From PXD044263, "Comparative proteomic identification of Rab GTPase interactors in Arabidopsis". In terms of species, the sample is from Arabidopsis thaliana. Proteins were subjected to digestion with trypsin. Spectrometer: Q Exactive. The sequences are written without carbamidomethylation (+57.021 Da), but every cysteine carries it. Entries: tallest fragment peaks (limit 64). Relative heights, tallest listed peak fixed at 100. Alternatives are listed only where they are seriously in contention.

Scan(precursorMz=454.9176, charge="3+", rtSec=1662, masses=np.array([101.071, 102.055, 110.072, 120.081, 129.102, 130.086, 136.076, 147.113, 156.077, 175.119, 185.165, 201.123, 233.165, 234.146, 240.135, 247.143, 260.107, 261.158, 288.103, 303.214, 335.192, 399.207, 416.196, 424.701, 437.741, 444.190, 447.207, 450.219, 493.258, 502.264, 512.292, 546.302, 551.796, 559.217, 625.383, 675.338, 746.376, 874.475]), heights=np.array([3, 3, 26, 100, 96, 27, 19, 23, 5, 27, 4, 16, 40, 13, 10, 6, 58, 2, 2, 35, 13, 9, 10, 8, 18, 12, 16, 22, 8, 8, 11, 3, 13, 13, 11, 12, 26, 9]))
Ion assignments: immonium Q = 101.071 | immonium E = 102.055 | immonium F = 120.081 | y1 = 175.119 | a2 = 233.165 | b2 = 261.158 | y2 = 303.214 | y7^2 = 437.741 | y8-18^2 = 493.258 | y8^2 = 502.264 | y4 = 546.302 | y9^2 = 551.796 | y5 = 675.338 | y6 = 746.376 | y7 = 874.475
First choice: FIVEKAEQDKR [99%]
Mods: none; Mass error: +0.5 ppm; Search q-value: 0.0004; Order taken from the database: F1-I2, Q8-D9